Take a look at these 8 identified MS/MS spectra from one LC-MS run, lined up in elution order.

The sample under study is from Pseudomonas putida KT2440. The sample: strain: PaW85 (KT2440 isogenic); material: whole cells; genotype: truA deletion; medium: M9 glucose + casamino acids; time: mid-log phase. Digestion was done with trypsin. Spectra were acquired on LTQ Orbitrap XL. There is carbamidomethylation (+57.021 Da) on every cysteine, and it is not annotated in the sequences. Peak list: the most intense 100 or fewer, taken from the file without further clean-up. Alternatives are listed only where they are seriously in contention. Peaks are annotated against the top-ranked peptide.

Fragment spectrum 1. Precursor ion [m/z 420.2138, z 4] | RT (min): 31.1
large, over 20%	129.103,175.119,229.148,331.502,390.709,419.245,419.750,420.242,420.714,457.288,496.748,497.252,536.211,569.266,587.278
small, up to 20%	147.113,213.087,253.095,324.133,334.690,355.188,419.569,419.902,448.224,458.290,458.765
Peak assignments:
m/z 175.119: y1
m/z 213.087: internal PD
m/z 229.148: y4^2+
m/z 253.095: internal HD
m/z 331.502: y9^3+
m/z 355.188: y6^2+
m/z 390.709: y7^2+
m/z 448.224: y8^2+
m/z 457.288: y4
m/z 458.290: y4 M+1
m/z 496.748: y9^2+
m/z 497.252: y9^2+ M+1
m/z 536.211: internal PDAHD
m/z 569.266: b7-18
m/z 587.278: b7
Suggested sequence: DGKGAGTVPDAHDPGKR
Assignment confidence: 90%
Close rivals: -

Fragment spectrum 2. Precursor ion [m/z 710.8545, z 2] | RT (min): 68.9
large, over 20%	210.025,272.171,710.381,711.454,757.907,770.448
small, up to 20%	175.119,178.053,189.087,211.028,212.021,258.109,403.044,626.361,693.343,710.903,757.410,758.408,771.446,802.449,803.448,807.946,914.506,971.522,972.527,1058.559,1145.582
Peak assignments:
m/z 175.119: y1
m/z 189.087: b2
m/z 258.109: b3-18
m/z 770.448: y7
m/z 771.446: y7 M+1
m/z 914.506: y9
m/z 971.522: y10
m/z 972.527: y10 M+1
m/z 1058.559: y11
m/z 1145.582: y12
Suggested sequence: TSSSSGGSPASQLVR
Assignment confidence: 99%
Close rivals: -

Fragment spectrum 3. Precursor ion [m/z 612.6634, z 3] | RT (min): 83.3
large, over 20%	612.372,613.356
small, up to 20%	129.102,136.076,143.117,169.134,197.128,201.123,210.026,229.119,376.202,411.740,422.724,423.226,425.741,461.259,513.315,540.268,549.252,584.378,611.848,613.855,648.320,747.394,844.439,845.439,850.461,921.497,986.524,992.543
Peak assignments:
m/z 129.102: y1-18
m/z 169.134: internal PV-28
m/z 197.128: internal PV
m/z 201.123: a2
m/z 229.119: b2
m/z 376.202: b7^2+
m/z 422.724: y8^2+
m/z 423.226: internal PEPV
m/z 425.741: b8^2+
m/z 461.259: b9^2+
m/z 540.268: internal PVVED
m/z 549.252: y5
m/z 648.320: y6
m/z 747.394: y7
m/z 844.439: y8
m/z 845.439: y8 M+1
m/z 850.461: b8
m/z 921.497: b9
m/z 986.524: y10
m/z 992.543: b10
Suggested sequence: VEAKPEPVAAPVVEDASK
Assignment confidence: 90%
Close rivals: -

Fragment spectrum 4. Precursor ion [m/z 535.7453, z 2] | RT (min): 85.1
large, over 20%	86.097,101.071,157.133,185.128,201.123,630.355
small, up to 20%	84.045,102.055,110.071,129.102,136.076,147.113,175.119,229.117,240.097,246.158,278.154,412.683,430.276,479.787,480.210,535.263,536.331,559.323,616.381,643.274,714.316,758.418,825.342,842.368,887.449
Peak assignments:
m/z 84.045: Q-17 immonium
m/z 86.097: L/I immonium
m/z 101.071: Q immonium
m/z 129.102: y1-18
m/z 136.076: Y immonium
m/z 147.113: y1
m/z 201.123: a2
m/z 229.117: b2
m/z 278.154: y2
m/z 412.683: y7-18^2+
m/z 480.210: y4
m/z 643.274: y5
m/z 714.316: y6
m/z 825.342: y7-17
m/z 842.368: y7
Suggested sequence: DIQAYSDMK
Assignment confidence: 99%
Close rivals: -
Probably co-isolated: ALEQAEALAR, 2+, precursor 536.29. Ions: y1 175.119, b2 185.128, y2 246.158, y4 430.276, y6 630.355, y7 758.418, y8 887.449

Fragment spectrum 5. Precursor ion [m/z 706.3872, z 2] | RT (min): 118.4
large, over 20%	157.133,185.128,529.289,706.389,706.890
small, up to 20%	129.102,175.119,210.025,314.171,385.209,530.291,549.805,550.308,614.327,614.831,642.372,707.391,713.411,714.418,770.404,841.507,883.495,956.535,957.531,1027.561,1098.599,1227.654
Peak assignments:
m/z 157.133: a2
m/z 175.119: y1
m/z 185.128: b2
m/z 314.171: b3
m/z 385.209: b4
m/z 529.289: y4
m/z 530.291: y4 M+1
m/z 549.805: y10^2+
m/z 550.308: y10^2+ M+1
m/z 614.327: y11^2+
m/z 614.831: y11^2+ M+1
m/z 642.372: y5
m/z 706.389: precursor^2+
m/z 706.890: precursor^2+ M+1
m/z 707.391: precursor^2+ M+2
m/z 713.411: y6
m/z 714.418: y6 M+1
m/z 770.404: b8
m/z 841.507: y7
m/z 883.495: b9
m/z 956.535: y8
m/z 957.531: y8 M+1
m/z 1027.561: y9
m/z 1098.599: y10
m/z 1227.654: y11
Suggested sequence: AIEAADKALPAWR
Assignment confidence: 99%
Close rivals: -

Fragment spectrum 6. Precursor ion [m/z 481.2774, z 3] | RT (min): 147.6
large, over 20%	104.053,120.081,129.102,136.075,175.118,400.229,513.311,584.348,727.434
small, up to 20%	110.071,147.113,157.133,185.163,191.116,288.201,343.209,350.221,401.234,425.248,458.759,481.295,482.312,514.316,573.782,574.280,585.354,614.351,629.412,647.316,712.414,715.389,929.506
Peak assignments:
m/z 104.053: M immonium
m/z 175.118: y1
m/z 343.209: y3
m/z 400.229: y4
m/z 401.234: y4 M+1
m/z 513.311: y5
m/z 514.316: y5 M+1
m/z 584.348: y6
m/z 585.354: y6 M+1
m/z 614.351: b6
m/z 715.389: y7
m/z 727.434: b7
m/z 929.506: b9
Suggested sequence: IGKLDSLMAIGPAR
Assignment confidence: 99%
Close rivals: -

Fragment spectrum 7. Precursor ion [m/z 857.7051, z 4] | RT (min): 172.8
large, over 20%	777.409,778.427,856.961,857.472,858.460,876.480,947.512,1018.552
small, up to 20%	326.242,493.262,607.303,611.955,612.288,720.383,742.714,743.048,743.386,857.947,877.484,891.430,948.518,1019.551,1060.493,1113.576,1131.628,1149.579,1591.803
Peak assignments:
m/z 326.242: b3
m/z 493.262: y5
m/z 607.303: y6
m/z 720.383: y7
m/z 777.409: y8
m/z 876.480: y9
m/z 877.484: y9 M+1
m/z 947.512: y10
m/z 948.518: y10 M+1
m/z 1018.552: y11
m/z 1019.551: y11 M+1
m/z 1113.576: b23^2+
m/z 1131.628: y12
Suggested sequence: LVLTSANGQDIKLDNGSGVTGQGALAAVGLNSGTTK
Assignment confidence: 90%
Close rivals: -

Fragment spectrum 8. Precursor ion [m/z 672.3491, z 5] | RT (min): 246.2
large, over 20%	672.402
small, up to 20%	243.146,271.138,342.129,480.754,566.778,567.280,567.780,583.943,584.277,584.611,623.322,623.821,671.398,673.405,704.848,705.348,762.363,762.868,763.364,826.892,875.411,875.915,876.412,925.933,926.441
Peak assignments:
m/z 243.146: a4
m/z 271.138: b4
m/z 342.129: internal PED
m/z 480.754: y8^2+
m/z 566.778: y10^2+
m/z 567.280: y10^2+ M+1
m/z 567.780: y10^2+ M+2
m/z 583.943: y15^3+
m/z 584.277: y15^3+ M+1
m/z 584.611: y15^3+ M+2
m/z 623.322: y11^2+
m/z 623.821: y11^2+ M+1
m/z 704.848: y12^2+
m/z 705.348: y12^2+ M+1
m/z 762.363: y13^2+
m/z 762.868: y13^2+ M+1
m/z 763.364: y13^2+ M+2
m/z 826.892: y14^2+
m/z 875.411: y15^2+
m/z 875.915: y15^2+ M+1
m/z 876.412: y15^2+ M+2
m/z 925.933: y16^2+
m/z 926.441: y16^2+ M+1
Suggested sequence: GGGVVLEPIMKVEVVTPEDYLGDVMGDLNRR
Assignment confidence: 90%
Close rivals: -